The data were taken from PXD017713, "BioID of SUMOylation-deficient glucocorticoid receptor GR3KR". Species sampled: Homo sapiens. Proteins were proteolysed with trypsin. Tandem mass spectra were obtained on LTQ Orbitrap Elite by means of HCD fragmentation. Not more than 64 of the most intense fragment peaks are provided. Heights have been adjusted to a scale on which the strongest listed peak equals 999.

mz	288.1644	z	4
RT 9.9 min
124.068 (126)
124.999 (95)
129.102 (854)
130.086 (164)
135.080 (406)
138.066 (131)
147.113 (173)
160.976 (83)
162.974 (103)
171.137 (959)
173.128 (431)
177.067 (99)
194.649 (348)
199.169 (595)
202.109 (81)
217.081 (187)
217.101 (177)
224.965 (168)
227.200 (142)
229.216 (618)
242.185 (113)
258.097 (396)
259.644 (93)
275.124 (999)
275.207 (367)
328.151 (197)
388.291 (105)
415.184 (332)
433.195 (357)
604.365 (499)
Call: HHASISELKK
Estimated probability: 0.99
Monoisotopic mass: 1148.6302 Da
Precursor mass error: -1.5 ppm
Explained intensity: 53%
Backbone bonds with an ion: 6 of 9
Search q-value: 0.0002
Measured neutral mass: 1148.628 Da
Residues the ladder does not order: A3-S4, S6-E7
Annotation:
124.068 (126) "n/a"
124.999 (95) "n/a"
129.102 (854) "y1-H2O"
130.086 (164) "y1-NH3"
135.080 (406) "n/a"
138.066 (131) "b2(2+)"
147.113 (173) "y1"
160.976 (83) "n/a"
162.974 (103) "n/a"
171.137 (959) "n/a"
173.128 (431) "n/a"
177.067 (99) "n/a"
194.649 (348) "y3(2+)"
199.169 (595) "n/a"
202.109 (81) "n/a"
217.081 (187) "internal SE"
217.101 (177) "b4(2+)"
224.965 (168) "n/a"
227.200 (142) "n/a"
229.216 (618) "n/a"
242.185 (113) "internal LK"
258.097 (396) "n/a"
259.644 (93) "n/a"
275.124 (999) "b2"
275.207 (367) "y2"
328.151 (197) "b3-H2O"
388.291 (105) "y3"
415.184 (332) "b4-H2O"
433.195 (357) "b4"
604.365 (499) "y5"